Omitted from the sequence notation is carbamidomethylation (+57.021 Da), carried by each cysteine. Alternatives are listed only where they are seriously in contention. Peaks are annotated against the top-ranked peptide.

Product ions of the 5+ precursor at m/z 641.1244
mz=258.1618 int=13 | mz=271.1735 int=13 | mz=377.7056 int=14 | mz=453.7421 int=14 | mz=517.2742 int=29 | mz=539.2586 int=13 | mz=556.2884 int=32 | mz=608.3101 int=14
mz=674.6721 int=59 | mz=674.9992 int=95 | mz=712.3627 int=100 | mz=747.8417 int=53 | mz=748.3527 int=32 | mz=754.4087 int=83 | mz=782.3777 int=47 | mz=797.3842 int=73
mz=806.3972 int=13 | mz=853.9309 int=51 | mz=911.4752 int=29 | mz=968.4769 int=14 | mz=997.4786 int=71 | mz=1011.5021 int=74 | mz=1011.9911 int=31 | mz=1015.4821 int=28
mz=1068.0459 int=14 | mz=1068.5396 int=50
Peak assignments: 517.2742 y5; 747.8417 y13^2; 797.3842 y14^2; 853.9309 y15^2; 1011.5021 y18^2; 674.6721 y18^3; 1068.0459 y19^2; 712.3627 y19^3; 556.2884 b5; 782.3777 b7; 968.4769 b8; 539.2586 b5-NH3
What it could be:
1. WLAANPEWVLSDILVTHHHNDHVGGVER - 90%
PTMs: none | Chemical formula: C144H213N43O41 | Monoisotopic mass: 3200.5904 Da | Precursor mass error: -1.5 ppm | Matched intensity: 53% | Bond coverage: 9 of 27 | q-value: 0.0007 | From protein: Hydroxyacylglutathione hydrolase (gloB, Q88FF3) | Species: Pseudomonas putida | Residues the ladder does not order: W1-N5, P6-E7, S11-I13, T16-V23, G24-R28

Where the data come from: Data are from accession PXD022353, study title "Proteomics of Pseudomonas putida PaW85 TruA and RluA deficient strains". Taxonomy: Pseudomonas putida KT2440. Recorded for this sample: strain: PaW85 (KT2440 isogenic); material: whole cells; genotype: wild type; medium: M9 glucose + casamino acids; time: mid-log phase. Peptides were produced with trypsin as the protease. The instrument was LTQ Orbitrap XL.